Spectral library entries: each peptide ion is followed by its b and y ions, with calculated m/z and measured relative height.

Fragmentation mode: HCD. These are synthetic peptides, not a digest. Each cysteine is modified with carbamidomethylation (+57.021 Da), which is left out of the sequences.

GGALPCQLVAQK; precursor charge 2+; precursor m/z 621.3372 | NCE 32
-----
943.50[100.00] y8
472.26[62.99] y8++
186.09[46.00] b3
346.21[14.00] y3
846.45[13.00] y7
147.11[11.00] y1
445.28[10.00] y4
299.17[9.00] b4
686.42[8.00] y6
558.36[7.00] y5
797.40[7.00] b8
275.17[4.00] y2
528.80[4.00] y9++
1056.59[2.00] y9
-----

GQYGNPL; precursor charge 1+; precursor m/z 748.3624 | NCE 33
-----
229.15[100.00] y2
186.09[30.00] b2
349.15[14.00] b3
520.22[8.00] b5
343.20[6.00] y3
406.17[5.00] b4
563.28[3.00] y5
617.27[2.00] b6
-----

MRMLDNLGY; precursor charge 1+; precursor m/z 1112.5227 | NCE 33
-----
647.30[100.00] b5
288.15[10.00] b2
761.34[9.00] b6
532.27[6.00] b4
931.45[6.00] b8
419.19[5.00] b3
874.43[3.00] b7
981.48[2.00] y8
352.19[1.00] y3
-----

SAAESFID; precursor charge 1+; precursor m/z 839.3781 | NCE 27
-----
593.26[100.00] b6
706.34[79.00] b7
446.19[49.00] b5
359.16[31.01] b4
247.13[21.00] y2
481.23[17.00] y4
134.04[7.00] y1
-----

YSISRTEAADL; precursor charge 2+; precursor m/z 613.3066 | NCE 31
-----
247.13[100.00] y2
979.48[100.00] b9
1094.51[77.98] b10
862.43[58.01] y8
975.51[58.01] y9
132.10[54.00] y1
908.45[50.98] b8
251.10[48.00] b2
1062.54[40.99] y10
837.41[36.01] b7
547.76[20.00] b10++
454.73[13.00] b8++
708.37[13.00] b6
607.32[11.00] b5
318.17[9.00] y3
419.21[7.00] b7++
775.39[5.00] y7
490.25[3.00] b9++
-----

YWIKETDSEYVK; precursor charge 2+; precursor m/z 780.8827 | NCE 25
-----
350.15[100.00] b2
1098.53[66.65] y9
970.44[58.35] y8
1211.62[50.00] y10
606.31[41.67] y10++
625.32[25.00] y5
699.35[25.00] y11++
841.39[25.00] y7
147.11[16.66] y1
246.18[16.66] y2
463.23[16.66] b3
936.45[16.66] b7
1152.52[16.66] b9
409.24[8.33] y3
549.77[8.33] y9++
720.37[8.33] b5
1315.58[8.33] b10
1414.65[8.33] b11
-----

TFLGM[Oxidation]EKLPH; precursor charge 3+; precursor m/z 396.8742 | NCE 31
-----
156.08[100.00] y1
414.21[70.02] y7++
470.75[56.98] y8++
253.13[52.98] y2
385.70[20.00] y6++
249.12[18.99] b2
623.35[13.00] y5
827.41[12.00] y7
366.21[10.00] y3
494.31[9.00] y4
544.28[8.00] y9++
312.18[5.00] y5++
770.39[3.00] y6
-----

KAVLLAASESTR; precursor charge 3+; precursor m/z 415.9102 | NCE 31
-----
579.27[100.00] y5
363.20[74.02] y3
525.38[60.01] b5
412.29[50.00] b4
596.41[48.00] b6
492.24[46.00] y4
650.31[43.99] y6
175.12[18.99] y1
721.35[18.99] y7
299.21[11.00] b3
667.45[10.00] b7
276.17[8.00] y2
290.14[6.00] y5++
200.14[3.00] b2
298.71[2.00] b6++
754.48[2.00] b8
263.19[1.00] b5++
-----

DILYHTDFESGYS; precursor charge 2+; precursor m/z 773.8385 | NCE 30
-----
1278.56[100.00] b11
269.11[74.02] y2
229.12[56.01] b2
1134.51[54.00] b9
1005.47[43.99] b8
858.40[41.99] b7
642.32[38.99] b5
743.37[29.00] b6
342.20[24.00] b3
1221.54[18.99] b10
106.05[11.00] y1
505.27[9.00] b4
326.13[7.00] y3
413.17[7.00] y4
503.24[5.00] b8++
1042.41[4.00] y9
1205.47[4.00] y10
1318.56[4.00] y11
567.76[3.00] b9++
-----